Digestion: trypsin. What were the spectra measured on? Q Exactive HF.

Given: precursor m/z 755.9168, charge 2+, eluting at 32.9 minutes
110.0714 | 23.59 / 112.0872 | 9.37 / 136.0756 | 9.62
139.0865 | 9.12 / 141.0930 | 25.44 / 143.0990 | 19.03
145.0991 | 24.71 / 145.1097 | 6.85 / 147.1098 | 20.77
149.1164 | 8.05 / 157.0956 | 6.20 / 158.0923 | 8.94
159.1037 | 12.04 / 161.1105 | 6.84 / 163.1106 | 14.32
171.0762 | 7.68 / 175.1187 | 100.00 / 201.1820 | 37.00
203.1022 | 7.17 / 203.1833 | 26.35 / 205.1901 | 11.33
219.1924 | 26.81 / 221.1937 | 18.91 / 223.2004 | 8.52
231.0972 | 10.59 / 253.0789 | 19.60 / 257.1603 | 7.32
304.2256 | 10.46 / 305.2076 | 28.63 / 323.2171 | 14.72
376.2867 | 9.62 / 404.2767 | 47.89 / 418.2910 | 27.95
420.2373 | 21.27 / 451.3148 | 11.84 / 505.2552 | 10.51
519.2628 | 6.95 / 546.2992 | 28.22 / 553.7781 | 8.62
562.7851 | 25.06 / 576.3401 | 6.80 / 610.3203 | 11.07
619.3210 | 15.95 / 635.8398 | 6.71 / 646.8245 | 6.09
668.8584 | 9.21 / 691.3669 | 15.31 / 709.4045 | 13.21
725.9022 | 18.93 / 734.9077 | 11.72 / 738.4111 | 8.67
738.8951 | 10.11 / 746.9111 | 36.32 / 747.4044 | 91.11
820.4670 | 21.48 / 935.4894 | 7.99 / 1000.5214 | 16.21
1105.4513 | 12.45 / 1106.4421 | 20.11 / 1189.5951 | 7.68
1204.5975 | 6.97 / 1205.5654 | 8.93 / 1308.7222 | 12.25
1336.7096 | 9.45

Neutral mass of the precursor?
Applying (m/z − 1.00728) × 2 yields 1509.819 Da.

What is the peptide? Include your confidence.
(+304.21)-DRDQFASLVR
Assignment confidence: 0.99

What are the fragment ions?
175.12 (y_1) | 820.47 (y_7) | 935.49 (y_8) | 546.30 (y_9²⁺) | 420.24 (b_1) | 576.34 (b_2) | 691.37 (b_3) | 519.26 (b_6²⁺) | 562.79 (b_7²⁺) | 619.32 (b_8²⁺) | 1336.71 (b_9) | 668.86 (b_9²⁺) | 158.09 (y_1-NH3) | 257.16 (y_2-NH3) | 553.78 (b_7-H2O²⁺) | 610.32 (b_8-H2O²⁺) | 1308.72 (a_9) | 746.91 (parent-H2O²⁺) | 747.40 (parent-NH3²⁺) | 112.09 (imm. R-NH3)